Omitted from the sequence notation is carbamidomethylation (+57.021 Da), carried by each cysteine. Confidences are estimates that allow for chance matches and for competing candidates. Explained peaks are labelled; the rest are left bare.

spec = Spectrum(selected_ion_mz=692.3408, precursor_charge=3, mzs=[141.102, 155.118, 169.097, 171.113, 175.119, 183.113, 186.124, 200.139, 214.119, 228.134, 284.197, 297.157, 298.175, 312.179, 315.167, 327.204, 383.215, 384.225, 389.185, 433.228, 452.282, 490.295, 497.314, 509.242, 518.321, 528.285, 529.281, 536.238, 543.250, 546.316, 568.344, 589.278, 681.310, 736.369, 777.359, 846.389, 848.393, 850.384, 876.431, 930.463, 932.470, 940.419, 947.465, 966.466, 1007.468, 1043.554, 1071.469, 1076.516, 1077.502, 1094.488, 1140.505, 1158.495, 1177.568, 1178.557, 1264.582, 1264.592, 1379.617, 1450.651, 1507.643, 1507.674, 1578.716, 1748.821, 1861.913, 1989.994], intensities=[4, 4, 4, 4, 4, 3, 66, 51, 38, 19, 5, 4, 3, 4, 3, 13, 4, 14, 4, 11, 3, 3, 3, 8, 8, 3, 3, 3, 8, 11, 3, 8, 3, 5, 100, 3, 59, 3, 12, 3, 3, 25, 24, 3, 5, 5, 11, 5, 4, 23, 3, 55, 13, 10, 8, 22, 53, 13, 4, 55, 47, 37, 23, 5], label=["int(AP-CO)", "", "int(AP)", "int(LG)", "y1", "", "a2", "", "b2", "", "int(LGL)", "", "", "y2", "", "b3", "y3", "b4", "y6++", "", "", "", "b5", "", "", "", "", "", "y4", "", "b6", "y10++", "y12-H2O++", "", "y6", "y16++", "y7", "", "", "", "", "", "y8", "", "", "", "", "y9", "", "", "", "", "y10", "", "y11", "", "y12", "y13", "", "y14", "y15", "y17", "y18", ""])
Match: NVLGLAGAN[+0.9840]STEVAPHCAHR
Probability: 0.98
Elemental formula: C86H139N29O29S
Intensity explained: 65%
Bond coverage: 17 of 19
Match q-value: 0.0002
From protein: CTP synthase (LOC113507725, A0A7E5X1B5)
Precursor neutral mass: 2074.001 Da
Residues the ladder does not order: N1-V2, P15-H16

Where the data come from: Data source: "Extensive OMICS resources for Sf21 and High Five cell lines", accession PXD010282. The study's record names Spodoptera frugiperda and Trichoplusia ni. Experimental condition: strain: High Five; material: cells; extract: tryptic peptides, high pH reversed-phase prefractionated; method: MaxQuant Andromeda peak list, HCD FTMS. The digest was prepared with trypsin. Fragment peaks have been charge-reduced to 1+ wherever their charge could be determined.